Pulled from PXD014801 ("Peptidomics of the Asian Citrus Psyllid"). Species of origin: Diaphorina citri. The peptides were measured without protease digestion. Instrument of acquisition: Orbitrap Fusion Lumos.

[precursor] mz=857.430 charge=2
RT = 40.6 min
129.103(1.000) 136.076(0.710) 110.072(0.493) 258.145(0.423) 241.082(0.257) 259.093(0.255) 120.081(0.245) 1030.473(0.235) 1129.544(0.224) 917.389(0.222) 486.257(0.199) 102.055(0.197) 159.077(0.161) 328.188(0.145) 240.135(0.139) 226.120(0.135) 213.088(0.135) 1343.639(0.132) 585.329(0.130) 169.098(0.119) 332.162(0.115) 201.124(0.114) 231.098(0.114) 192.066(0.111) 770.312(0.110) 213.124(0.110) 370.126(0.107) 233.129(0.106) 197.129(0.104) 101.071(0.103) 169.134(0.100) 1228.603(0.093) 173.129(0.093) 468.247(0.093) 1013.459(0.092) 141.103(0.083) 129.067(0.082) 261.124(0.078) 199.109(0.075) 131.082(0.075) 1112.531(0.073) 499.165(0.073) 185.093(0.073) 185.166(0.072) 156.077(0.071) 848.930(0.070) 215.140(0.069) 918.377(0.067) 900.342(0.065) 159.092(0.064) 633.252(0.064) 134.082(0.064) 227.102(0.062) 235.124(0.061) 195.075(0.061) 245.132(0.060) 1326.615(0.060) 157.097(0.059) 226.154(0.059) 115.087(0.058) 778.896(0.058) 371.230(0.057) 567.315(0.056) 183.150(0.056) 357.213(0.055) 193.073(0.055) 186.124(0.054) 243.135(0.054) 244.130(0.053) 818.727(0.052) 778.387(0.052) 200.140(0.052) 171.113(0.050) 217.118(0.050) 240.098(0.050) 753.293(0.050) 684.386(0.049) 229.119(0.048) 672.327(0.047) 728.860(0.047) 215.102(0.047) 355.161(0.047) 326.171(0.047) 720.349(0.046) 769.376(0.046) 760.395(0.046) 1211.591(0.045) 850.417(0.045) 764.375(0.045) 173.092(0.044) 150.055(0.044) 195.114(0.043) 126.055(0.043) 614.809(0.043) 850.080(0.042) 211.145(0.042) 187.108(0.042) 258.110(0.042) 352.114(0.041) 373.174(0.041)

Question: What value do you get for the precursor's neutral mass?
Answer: Take the m/z, subtract 1.00728, multiply what remains by 2, and you get 1712.845 Da.

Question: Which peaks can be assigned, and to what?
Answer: 633.252 y5 | 770.312 y6 +H | 917.389 y7 +F | 1030.473 y8 +I | 1129.544 y9 +V | 1228.603 y10 +V | 614.809 y10^2 | 1343.639 y11 +D | 672.327 y11^2 | 728.860 y12^2 +L | 159.077 b2 +SA | 258.145 b3 +V | 371.230 b4 +L | 486.257 b5 +D | 585.329 b6 +V | 684.386 b7 +V | 753.293 y6-NH3 | 1013.459 y8-NH3 | 1112.531 y9-NH3 | 1211.591 y10-NH3 | 1326.615 y11-NH3 | 720.349 y12-NH3^2 | 240.135 b3-H2O | 468.247 b5-H2O | 567.315 b6-H2O | 131.082 a2 | 848.930 precursor-NH3^2 | 328.188 VLD internal | 110.072 H immonium | 120.081 F immonium

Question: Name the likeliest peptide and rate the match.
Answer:
- SAVLDVVIFHRDDNN (near certain)

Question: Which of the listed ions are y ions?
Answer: y5, y6, y7, y8, y9, y10, y11 and y12.